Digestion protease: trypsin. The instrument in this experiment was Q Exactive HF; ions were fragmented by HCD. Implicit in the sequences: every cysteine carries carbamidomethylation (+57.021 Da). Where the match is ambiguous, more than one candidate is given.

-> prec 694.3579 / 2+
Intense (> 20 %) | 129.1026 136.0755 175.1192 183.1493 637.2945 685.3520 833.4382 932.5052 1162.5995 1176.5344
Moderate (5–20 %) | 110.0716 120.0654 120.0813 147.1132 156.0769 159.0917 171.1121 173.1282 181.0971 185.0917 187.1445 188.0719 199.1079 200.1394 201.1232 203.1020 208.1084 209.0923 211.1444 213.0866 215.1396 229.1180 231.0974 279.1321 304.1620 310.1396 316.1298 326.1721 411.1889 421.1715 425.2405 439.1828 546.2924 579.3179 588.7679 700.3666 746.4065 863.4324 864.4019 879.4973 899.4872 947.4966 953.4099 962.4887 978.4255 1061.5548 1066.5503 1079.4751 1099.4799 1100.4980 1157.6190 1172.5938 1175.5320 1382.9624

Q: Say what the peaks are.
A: y1+ +R (175.1192), y2+ +E (304.1620), y4+ +LE (546.2924), y6+ +SI (746.4065), y7+ +S (833.4382), y8+ +V (932.5052), y9+ +E (1061.5548), y10+ +T (1162.5995), b2-H2O+ (208.1084), b2-NH3+ (209.0923), b3-NH3+ (310.1396), b4-NH3+ (439.1828), b10-H2O+ (1066.5503), prec-H2O++ (685.3520)

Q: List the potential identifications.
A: QPTEVSSILEER
Assignment confidence: very high, 99%

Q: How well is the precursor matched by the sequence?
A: Against the calculated m/z of 694.3568, the error is +1.6 ppm.

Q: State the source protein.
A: ATP synthase subunit alpha, mitochondrial (ATP1, P07251), residues 41 to 52.

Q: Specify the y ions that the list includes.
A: y1, y2, y4, y6, y7, y8, y9 and y10.